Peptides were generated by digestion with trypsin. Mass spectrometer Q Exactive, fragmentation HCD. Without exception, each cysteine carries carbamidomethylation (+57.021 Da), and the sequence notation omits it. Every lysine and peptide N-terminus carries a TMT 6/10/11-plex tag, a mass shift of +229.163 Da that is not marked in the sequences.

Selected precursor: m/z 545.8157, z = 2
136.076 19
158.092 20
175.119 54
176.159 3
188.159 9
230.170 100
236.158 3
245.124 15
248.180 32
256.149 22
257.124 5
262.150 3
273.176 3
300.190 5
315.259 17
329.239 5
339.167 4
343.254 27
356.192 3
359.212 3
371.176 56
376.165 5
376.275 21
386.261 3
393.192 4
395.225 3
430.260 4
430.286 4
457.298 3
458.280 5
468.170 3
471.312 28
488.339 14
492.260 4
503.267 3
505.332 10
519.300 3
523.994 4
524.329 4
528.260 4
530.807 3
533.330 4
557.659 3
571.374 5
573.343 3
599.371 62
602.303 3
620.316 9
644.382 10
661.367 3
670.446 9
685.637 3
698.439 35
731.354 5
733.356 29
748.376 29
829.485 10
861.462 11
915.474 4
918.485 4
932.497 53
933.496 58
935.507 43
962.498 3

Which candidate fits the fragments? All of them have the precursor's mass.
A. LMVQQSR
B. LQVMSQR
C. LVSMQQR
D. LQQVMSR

Answer: D
Count of matched b and y ions: 5 for A, 5 for B, 3 for C and 11 for D.

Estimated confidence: very high, 99%
Peaks accounted for: 158.092 is y1-NH3, 175.119 is y1, 230.170 is whole tag, 245.124 is y2-NH3, 262.150 is y2, 315.259 is a1, 343.254 is b1, 356.192 is internal-QQV, 376.165 is y3-NH3, 393.192 is y3, 471.312 is b2, 492.260 is y4, 571.374 is a3, 599.371 is b3, 602.303 is y5-H2O, 620.316 is y5, 670.446 is a4, 698.439 is b4, 731.354 is y6-NH3, 748.376 is y6, 829.485 is b5